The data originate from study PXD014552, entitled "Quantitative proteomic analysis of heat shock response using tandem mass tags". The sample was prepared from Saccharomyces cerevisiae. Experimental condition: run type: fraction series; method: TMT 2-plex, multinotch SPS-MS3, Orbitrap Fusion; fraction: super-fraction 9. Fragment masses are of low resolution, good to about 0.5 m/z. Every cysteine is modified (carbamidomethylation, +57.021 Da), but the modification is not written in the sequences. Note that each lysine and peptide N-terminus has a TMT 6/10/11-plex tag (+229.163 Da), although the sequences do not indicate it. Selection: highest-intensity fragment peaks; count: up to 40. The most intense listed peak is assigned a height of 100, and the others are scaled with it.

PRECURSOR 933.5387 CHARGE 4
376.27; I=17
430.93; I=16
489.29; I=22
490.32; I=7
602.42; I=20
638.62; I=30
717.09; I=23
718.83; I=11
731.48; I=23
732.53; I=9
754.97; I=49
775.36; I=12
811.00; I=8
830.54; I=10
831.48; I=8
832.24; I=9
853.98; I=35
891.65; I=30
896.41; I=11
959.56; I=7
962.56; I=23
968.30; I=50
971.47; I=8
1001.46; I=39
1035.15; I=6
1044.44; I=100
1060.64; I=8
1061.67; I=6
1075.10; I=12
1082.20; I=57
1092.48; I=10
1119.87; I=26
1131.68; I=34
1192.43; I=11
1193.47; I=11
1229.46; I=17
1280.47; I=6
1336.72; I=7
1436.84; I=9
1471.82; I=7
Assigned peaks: 968.30: b20 3+, 638.62: b8 2+, 731.48: y4, 717.09: b13 3+, 489.29: y2, 602.42: y3, 376.27: y1, 430.93: b4 2+, 775.36: b10 2+, 718.83: b9 2+, 896.41: b12 2+, 1092.48: y15 2+, 830.54: y5, 732.53: y4 isotope, 1060.64: y7, 971.47: y13 2+, 1336.72: b18 2+, 959.56: y6, 490.32: y2 isotope
Top hit: ASKDSNVDCIIEKLPAEITEVELLK (prob. 0.99)
Modifications: only the fixed ones; Molecular formula: C154[13C]16H288N34[15N]4O51S; Cleavages seen: 13 of 24; Protein: C-1-tetrahydrofolate synthase, mitochondrial (MIS1, P09440); Protein positions: 90-114; Organism: Saccharomyces cerevisiae